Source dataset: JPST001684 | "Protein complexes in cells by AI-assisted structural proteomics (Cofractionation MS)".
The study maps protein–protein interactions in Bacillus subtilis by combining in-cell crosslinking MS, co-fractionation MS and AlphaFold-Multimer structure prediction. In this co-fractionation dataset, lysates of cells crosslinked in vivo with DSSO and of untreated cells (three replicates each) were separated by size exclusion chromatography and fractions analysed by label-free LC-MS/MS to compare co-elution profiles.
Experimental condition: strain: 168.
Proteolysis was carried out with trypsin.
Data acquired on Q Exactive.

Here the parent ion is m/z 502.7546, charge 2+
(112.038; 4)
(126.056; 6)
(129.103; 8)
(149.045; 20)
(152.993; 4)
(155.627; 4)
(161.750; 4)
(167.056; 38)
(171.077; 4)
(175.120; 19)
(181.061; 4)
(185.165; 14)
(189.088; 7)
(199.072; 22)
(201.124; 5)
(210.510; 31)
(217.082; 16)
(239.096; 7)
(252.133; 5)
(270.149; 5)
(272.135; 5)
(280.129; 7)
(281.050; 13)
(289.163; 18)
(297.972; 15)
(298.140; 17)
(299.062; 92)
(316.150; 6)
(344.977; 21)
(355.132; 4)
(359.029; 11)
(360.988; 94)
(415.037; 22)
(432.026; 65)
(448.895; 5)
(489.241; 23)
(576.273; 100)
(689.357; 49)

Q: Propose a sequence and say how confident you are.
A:
1. ESVISAENR (confidence 99%)

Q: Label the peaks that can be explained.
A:
175.120: y1
189.088: a2
199.072: b2-H2O
217.082: b2
272.135: y2-NH3
280.129: y5-NH3(2+)
289.163: y2
298.140: b3-H2O
316.150: b3
489.241: y4
576.273: y5
689.357: y6